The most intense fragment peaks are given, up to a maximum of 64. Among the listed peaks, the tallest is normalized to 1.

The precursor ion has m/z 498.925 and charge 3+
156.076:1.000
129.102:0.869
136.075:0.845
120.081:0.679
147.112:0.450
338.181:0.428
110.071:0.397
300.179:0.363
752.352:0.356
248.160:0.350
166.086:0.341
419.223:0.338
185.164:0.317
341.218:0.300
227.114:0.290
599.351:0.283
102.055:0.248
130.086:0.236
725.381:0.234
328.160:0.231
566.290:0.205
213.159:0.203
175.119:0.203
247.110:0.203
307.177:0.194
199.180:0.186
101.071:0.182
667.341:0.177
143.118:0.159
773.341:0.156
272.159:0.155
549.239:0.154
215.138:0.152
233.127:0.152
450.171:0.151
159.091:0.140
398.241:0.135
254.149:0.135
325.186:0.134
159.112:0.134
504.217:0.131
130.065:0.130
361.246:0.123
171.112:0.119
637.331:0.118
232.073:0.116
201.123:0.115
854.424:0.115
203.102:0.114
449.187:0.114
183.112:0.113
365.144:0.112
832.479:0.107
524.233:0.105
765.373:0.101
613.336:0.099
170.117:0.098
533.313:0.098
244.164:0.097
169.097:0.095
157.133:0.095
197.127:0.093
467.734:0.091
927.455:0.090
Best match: AC[Carbamidomethyl]KPALESNYITK (0.99)
Chemical formula: C65H107N17O21S
Theoretical neutral mass: 1493.7548 Da
Matched intensity: 25%
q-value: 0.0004
Precursor neutral mass: 1493.753 Da
Assigned peaks:
102.055,immonium E
129.102,y1-H2O
130.086,y1-NH3
136.075,immonium Y
147.112,y1
232.073,b2
248.160,y2
361.246,y3
725.381,y6
854.424,y7

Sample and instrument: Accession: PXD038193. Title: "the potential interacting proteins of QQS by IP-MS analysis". Sample origin: Arabidopsis thaliana. Sample conditions: material: anthers; time: flower stage 12-15; genotype: wild type; extract: anti-FLAG immunoprecipitation. Protease for the digest: trypsin. Acquired on LTQ with HCD.